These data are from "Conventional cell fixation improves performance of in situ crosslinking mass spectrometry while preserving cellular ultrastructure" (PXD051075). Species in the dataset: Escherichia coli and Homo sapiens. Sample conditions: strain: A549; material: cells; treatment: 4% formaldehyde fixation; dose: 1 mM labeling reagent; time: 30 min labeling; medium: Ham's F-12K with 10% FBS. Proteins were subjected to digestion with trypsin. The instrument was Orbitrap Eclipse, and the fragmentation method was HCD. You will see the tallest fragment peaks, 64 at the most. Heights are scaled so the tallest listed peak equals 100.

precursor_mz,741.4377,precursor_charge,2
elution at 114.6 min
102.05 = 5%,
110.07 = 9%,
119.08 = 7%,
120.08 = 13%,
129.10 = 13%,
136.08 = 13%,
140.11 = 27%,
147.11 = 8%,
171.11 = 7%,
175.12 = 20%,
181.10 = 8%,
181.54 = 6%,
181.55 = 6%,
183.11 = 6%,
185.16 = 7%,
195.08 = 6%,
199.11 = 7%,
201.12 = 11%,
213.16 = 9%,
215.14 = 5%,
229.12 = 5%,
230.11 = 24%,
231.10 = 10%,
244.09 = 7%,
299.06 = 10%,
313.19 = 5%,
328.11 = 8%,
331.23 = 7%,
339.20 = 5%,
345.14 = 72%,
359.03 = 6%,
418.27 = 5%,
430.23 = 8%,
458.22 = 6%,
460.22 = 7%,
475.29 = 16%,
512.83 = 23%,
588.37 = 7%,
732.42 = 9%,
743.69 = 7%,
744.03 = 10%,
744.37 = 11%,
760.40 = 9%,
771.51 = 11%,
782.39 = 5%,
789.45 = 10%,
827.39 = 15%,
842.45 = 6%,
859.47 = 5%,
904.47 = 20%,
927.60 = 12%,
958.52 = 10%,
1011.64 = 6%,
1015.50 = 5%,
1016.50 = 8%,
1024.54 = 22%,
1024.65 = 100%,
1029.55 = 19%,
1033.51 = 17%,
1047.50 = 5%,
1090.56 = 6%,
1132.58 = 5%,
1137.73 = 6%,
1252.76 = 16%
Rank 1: TQDLPGVK[Propionyl]LTVVR
Confidence in the match: moderate
Identified fragments: 1024.65 y9; 345.14 b3; 230.11 b2; 512.83 y9^2; 175.12 y1; 1252.76 y11; 927.60 y8; 771.51 y6; 328.11 b3-NH3; 430.23 a4; 1137.73 y10; 458.22 b4